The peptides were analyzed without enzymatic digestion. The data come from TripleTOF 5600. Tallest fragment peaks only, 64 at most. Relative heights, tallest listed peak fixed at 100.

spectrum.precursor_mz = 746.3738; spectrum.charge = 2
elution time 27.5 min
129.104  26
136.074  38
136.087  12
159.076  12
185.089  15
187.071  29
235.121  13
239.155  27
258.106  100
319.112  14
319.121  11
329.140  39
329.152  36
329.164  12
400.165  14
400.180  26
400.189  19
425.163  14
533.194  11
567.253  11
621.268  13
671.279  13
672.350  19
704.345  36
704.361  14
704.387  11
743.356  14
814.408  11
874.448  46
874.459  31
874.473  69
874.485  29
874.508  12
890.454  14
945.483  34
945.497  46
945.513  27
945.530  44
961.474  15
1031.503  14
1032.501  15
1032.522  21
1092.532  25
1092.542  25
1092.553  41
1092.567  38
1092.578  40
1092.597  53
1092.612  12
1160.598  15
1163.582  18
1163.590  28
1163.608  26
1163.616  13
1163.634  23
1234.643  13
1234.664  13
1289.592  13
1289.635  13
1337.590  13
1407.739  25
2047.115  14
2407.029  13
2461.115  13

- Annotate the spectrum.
  y6 704.361, y8 874.459, y9 945.497, y10 1092.567, y11 1163.608, y12 1234.643, b2 187.071, b3 258.106, b4 329.140, b5 400.180, b13 1289.592, a2 159.076

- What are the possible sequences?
  DAAAAFAGLSREEAL (prob. 0.99)

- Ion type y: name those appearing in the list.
  y6, y8, y9, y10, y11 and y12.

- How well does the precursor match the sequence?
  The mass error is -2.3 ppm, as the calculated m/z is 746.3755.